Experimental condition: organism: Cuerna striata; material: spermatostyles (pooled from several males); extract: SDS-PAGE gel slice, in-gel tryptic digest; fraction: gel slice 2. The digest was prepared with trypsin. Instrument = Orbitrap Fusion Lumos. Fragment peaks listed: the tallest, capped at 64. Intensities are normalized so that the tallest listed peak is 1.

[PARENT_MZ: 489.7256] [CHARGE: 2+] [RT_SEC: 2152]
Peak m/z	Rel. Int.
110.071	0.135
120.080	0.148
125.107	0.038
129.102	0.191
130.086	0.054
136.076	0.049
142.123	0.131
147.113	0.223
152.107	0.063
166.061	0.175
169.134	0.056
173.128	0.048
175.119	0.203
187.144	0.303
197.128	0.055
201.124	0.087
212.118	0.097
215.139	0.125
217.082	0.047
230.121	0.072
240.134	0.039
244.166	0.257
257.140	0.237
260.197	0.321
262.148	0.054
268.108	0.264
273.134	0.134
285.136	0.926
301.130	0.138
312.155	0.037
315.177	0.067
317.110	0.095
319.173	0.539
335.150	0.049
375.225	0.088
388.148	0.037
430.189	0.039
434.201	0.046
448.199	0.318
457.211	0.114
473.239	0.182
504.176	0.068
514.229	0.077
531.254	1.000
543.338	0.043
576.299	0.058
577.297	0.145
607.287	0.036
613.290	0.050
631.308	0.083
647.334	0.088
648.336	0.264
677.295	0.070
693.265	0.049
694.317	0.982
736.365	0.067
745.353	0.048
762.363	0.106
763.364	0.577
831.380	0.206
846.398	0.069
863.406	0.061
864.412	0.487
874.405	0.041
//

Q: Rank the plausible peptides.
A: FHYPDGSR
Confidence: near certain
Other possibilities: none found

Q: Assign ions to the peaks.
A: {"y1": 175.119, "y2": 262.148, "y3": 319.173, "y4": 434.201, "y5": 531.254, "y6": 694.317, "y7": 831.380, "b2": 285.136, "b3": 448.199, "y5-NH3": 514.229, "y6-NH3": 677.295, "b3-H2O": 430.189, "a2": 257.140, "internal-HY-CO": 273.134, "internal-HY": 301.130, "H immonium": 110.071, "F immonium": 120.080, "Y immonium": 136.076}

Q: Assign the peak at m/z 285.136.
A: The peak at m/z 285.136 is the ion b2, which here means the first 2 residues (FH), charge 1+.

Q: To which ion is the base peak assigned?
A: m/z 531.254 corresponds to y5, i.e. the last 5 residues (PDGSR), charge 1+.

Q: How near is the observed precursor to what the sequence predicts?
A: The theoretical value, m/z 489.7250, yields a relative error of +1.1 ppm.